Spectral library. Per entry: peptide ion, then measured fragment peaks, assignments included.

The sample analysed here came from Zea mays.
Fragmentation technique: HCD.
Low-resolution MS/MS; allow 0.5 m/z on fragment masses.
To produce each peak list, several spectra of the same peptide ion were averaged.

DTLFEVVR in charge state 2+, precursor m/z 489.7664
[649.32,999] [y5]  [502.26,448] [y4]  [762.42,388] [y6]  [650.32,296] [y5 M+1]  [189.03,265] [a2]  [120.18,223] [immonium F]  [175.12,212] [y1]  [144.09,210]  [373.19,201] [y3]  [217.02,193] [b2]
[199.06,190] [b2-H2O]  [312.10,162] [b3-H2O]  [763.41,135] [y6 M+1]  [277.09,104]  [129.17,101]  [503.27,96] [y4 M+1]  [284.07,94]  [233.13,89]  [257.13,81] [y2-NH3]  [274.16,78] [y2]
[130.13,75]  [136.15,66]  [187.10,66]  [376.15,65]  [249.11,60]  [171.09,60]  [484.25,56] [y4-H2O]  [158.07,51] [y1-NH3]  [261.02,50]  [185.14,49]
[157.08,48] [y1-H2O]  [147.17,48]  [356.20,47] [y3-NH3]  [632.32,44] [y5-NH3]  [126.13,44]  [330.11,43] [b3]  [374.18,42] [y3 M+1]  [159.08,38]  [390.16,35]  [197.07,34]
[234.10,34]  [229.03,34]  [485.19,33]  [170.19,31]  [215.09,30]  [377.13,30]  [354.41,29]  [285.10,28]  [201.05,28]  [325.03,28]
[153.07,27]  [183.17,27]  [325.97,27]  [198.13,26]  [216.08,26]  [214.14,26]  [534.58,26]  [461.09,26]  [121.16,25]  [761.67,25]
[355.23,24]  [278.07,24]  [380.75,24]  [631.18,24]
Probability correct: 0.99

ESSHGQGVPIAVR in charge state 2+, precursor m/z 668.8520
[896.65,999] [y9]  [555.45,678] [y5]  [659.85,529] [prec-H2O++]  [711.55,450] [y7]  [517.51,446] [y10++]  [175.15,307] [y1]  [246.24,295]  [897.63,284] [y9 M+1]  [660.49,246]  [839.67,243] [y8]
[1062.68,211]  [395.26,203]  [423.27,182] [b4-H2O]  [651.28,179]  [746.49,169]  [424.29,165]  [782.40,164] [b8]  [345.29,149] [y3]  [274.17,138] [y2]  [556.48,135] [y5 M+1]
[545.38,135]  [764.43,133] [b8-H2O]  [560.96,127] [y11++]  [129.40,115]  [441.29,115] [b4]  [325.25,114]  [712.53,112] [y7 M+1]  [413.28,104] [a4]  [201.14,102]  [961.51,99]
[847.50,98]  [745.45,97]  [225.14,95]  [604.56,94] [y12++]  [665.37,94] [b7-H2O]  [1063.65,94]  [840.64,93] [y8 M+1]  [546.42,92]  [480.31,91] [b5-H2O]  [608.43,86]
[538.38,85] [y5-NH3]  [626.42,85] [b6]  [247.17,85]  [147.18,85]  [136.03,81]  [683.44,81] [b7]  [879.62,81] [y9-NH3 or b9]  [257.15,78] [y2-NH3]  [212.13,78]  [458.39,76] [y4]
[282.20,76]  [195.21,75]  [654.56,75] [y6]  [846.51,74]  [658.46,72]  [498.29,72] [b5]  [1061.61,70]  [377.29,70]  [515.31,69]  [171.16,68]
[754.43,67] [a8]  [822.59,67] [y8-NH3]  [301.23,66]  [736.43,65]
Probability correct: 0.99

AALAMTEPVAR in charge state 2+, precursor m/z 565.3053
[803.53,999] [y7]  [874.55,875] [y8]  [672.49,856] [y6]  [442.37,587] [y4]  [256.18,436] [b3]  [571.43,310] [y5]  [804.51,232] [y7 M+1]  [875.55,214] [y8 M+1]  [143.10,164] [b2]  [211.18,162]
[673.46,160] [y6 M+1]  [327.26,159] [b4]  [175.15,145] [y1]  [129.39,144]  [185.17,127]  [458.61,123]  [916.65,118]  [157.16,114] [y1-H2O]  [147.14,110]  [987.61,110] [y9]
[425.36,105] [y4-NH3]  [543.69,93]  [443.38,91] [y4 M+1]  [915.67,90]  [572.46,89] [y5 M+1]  [214.15,87]  [785.54,86] [b8]  [299.27,83] [a4]  [556.52,76] [prec-H2O++]  [856.52,70]
[345.23,68] [y3]  [553.44,66] [y5-H2O]  [169.13,55]  [508.18,54]  [130.25,54]  [365.23,52]  [294.22,50]  [382.30,49]  [814.64,46]  [428.63,45]
[789.57,45]  [815.60,44]  [312.28,44]  [699.54,44]  [274.16,43]  [257.16,43]  [700.53,43]  [260.23,39]  [393.24,37]  [988.63,36] [y9 M+1]
[284.18,35]  [203.06,35]  [328.25,33]  [426.30,33] [y4-NH3 M+1]  [197.21,32]  [557.34,32]  [554.40,31]  [215.14,31]  [181.16,31]  [246.19,30] [y2]
[135.95,30]  [171.14,30]  [756.53,29]  [235.16,28]
Probability correct: 0.99